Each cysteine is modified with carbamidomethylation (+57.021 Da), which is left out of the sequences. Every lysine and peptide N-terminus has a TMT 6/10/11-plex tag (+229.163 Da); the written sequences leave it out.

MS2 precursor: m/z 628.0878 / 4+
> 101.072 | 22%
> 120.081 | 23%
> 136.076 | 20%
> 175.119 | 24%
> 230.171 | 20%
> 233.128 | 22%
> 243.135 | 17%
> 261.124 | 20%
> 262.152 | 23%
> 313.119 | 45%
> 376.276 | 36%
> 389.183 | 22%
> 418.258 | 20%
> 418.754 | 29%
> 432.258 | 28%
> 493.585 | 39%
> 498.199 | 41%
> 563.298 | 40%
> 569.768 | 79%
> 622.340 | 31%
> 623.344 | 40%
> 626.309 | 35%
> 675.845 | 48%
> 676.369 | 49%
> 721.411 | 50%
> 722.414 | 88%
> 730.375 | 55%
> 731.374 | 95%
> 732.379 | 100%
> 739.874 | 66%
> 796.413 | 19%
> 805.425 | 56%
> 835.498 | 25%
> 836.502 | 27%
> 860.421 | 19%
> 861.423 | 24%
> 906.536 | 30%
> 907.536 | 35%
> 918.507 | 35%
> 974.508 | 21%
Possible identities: {"DRNEPCHIVQILEIMSAVR": "99%"}
PTMs: only the fixed ones
Error: +3.1 ppm
Matched intensity: 34%
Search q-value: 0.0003
Order not fixed by the main ion series: D1-H7, E13-I14, S16-V18
Peak annotations: b7(2+) at 569.77, b10(2+) at 739.87, y7 at 805.43, b9(2+) at 675.85, y5 at 563.30, b10(3+) at 493.59, y8 at 918.51, b8(2+) at 626.31, y4 at 432.26, y1 at 175.12, immonium Q at 101.07, intact tag at 230.17, b11(2+) at 796.41

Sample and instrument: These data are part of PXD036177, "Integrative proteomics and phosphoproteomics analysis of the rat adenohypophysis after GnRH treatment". Sample organism: Rattus norvegicus. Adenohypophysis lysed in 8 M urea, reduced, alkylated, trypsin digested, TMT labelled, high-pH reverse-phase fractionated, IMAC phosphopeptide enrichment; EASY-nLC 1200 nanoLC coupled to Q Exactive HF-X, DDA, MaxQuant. Sample conditions: material: adenohypophysis; multiplexed conditions: negative control and GnRH (gonadorelin) treated. Proteolytic enzyme: trypsin. The method of fragmentation was HCD.